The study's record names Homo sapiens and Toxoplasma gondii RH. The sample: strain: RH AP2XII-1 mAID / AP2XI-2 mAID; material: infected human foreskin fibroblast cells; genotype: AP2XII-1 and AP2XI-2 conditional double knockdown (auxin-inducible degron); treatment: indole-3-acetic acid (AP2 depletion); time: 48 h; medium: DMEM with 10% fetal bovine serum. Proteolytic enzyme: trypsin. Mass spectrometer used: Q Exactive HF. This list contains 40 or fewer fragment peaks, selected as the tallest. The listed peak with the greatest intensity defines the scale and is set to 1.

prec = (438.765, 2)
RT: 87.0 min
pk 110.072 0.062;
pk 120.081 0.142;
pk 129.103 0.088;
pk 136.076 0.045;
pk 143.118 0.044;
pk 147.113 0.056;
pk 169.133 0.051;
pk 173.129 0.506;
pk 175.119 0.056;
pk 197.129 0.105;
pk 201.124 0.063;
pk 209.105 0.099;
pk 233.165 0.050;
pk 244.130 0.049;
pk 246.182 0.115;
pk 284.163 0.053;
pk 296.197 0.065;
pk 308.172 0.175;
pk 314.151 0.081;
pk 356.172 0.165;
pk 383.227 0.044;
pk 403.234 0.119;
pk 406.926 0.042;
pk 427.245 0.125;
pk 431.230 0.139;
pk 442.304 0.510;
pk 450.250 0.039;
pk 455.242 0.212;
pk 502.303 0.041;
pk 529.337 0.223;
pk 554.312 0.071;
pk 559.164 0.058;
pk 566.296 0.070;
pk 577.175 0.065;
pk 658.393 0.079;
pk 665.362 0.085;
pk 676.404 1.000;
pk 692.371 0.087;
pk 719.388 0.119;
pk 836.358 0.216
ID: SIFSPVVK
Confidence: 0.99
Modifications: none
Monoisotopic mass: 875.5117 Da
Explained intensity: 60%
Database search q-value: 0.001
Precursor neutral mass: 875.515 Da
Stretches of unproven order: S1-I2, P5-V6
Annotated peaks: {"y6": 676.40, "y4": 442.30, "a2": 173.13, "y5": 529.34, "immonium F": 120.08, "internal-FSPV": 431.23, "y2": 246.18, "internal-PV": 197.13, "y1-H2O": 129.10, "y6-H2O": 658.39, "internal-PVV": 296.20, "b2": 201.12, "y1": 147.11, "internal-SPV": 284.16, "internal-PV-CO": 169.13, "internal-SPVV": 383.23}